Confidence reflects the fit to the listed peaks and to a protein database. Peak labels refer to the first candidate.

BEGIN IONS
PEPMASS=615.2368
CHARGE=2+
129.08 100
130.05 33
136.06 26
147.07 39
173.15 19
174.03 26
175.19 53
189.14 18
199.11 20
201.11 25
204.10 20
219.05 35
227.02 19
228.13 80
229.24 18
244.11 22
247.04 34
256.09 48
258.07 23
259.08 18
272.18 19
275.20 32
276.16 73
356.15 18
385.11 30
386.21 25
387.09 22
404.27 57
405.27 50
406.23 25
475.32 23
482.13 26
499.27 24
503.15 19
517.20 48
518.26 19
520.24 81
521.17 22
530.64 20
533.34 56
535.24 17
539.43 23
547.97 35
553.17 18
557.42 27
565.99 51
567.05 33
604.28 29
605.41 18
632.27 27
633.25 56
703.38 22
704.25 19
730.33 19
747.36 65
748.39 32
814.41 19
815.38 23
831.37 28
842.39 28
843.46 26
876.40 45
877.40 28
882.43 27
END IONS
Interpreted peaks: [(175.19, "y1 +R"), (276.16, "y2 +T"), (520.24, "y4 +DE"), (633.25, "y5 +L"), (747.36, "y6 +N"), (876.40, "y7 +E"), (730.33, "y6-NH3"), (256.09, "b3-H3PO4"), (385.11, "b4-H3PO4"), (499.27, "b5-H3PO4"), (503.15, "y8++ or y4-NH3"), (565.99, "parent-H3PO4++"), (521.17, "y4 M+1"), (748.39, "y6 M+1"), (877.40, "y7 M+1")]
Leading candidate: GS[Phospho]EENLDETR (prob. 99%)
Mods: phosphorylation on S2
Calculated mass: 1228.4609 Da
Precursor error: -1.5 ppm
Cleavages seen: 6 of 9
From protein: Alpha-adducin (Add1, Q9QYC0)
Residues: 585-594
Protein's organism: Mus musculus
Order not shown by the fragments: G1-E3, D7-E8

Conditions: Sample species: Mus musculus. Which instrument? Orbitrap Fusion Lumos. Fragment tolerance: 0.5 m/z.